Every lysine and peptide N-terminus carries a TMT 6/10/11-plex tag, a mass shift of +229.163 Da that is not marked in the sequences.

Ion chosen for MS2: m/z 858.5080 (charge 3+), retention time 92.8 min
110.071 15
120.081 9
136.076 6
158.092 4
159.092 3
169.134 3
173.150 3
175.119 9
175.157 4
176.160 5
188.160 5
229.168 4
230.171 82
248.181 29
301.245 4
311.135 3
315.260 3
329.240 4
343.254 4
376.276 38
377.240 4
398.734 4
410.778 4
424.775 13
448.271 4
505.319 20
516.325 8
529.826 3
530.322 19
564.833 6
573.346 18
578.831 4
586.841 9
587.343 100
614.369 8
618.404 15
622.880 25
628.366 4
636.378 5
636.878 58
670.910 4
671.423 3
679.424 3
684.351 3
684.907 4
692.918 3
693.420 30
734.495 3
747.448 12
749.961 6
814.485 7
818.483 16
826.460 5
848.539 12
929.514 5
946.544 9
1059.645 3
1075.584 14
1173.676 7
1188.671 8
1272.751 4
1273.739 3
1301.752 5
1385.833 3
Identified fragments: 376.276 y1, 505.319 y2, 618.404 y3, 747.448 y4, 818.483 y5, 946.544 y6, 1075.584 y7, 1188.671 y8, 1301.752 y9, 377.240 b1, 734.495 b2, 848.539 b3, 424.775 b3²⁺, 1059.645 b5, 530.322 b5²⁺, 1173.676 b6, 587.343 b6²⁺, 1272.751 b7, 636.878 b7²⁺, 1385.833 b8, 693.420 b8²⁺, 749.961 b9²⁺, 814.485 b10²⁺, 929.514 y6-NH3, 578.831 b6-NH3²⁺, 628.366 b7-NH3²⁺, 684.907 b8-NH3²⁺, 120.081 imm F, 230.171 cleaved tag
Candidates, best first:
  FKNPNNVLIEQAELEK: probable
Modifications: only the fixed ones; Theoretical neutral mass: 2572.4833 Da; Share of listed intensity explained: 69%; Backbone bonds with an ion: 14 of 15; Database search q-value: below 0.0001; Protein: Glutamate-rich protein 1 (ERICH1, Q86X53); Organism: Homo sapiens; Neutral mass: 2572.502 Da

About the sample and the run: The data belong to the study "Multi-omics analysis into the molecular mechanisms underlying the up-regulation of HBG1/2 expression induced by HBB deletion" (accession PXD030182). The sample was taken from Homo sapiens. FASP trypsin digestion, 6-plex TMT labelling, HPLC peptide fractionation, TiO2 phosphopeptide enrichment; nano-LC (EASY-nLC 1000) C18 gradient with formic acid/acetonitrile, Orbitrap Exploris 480, DDA top-15 HCD. Sample details: strain: HUDEP2; material: cells; mixed conditions: wild type and HBB knockout. Enzyme: trypsin. For these spectra the fragmentation method was HCD.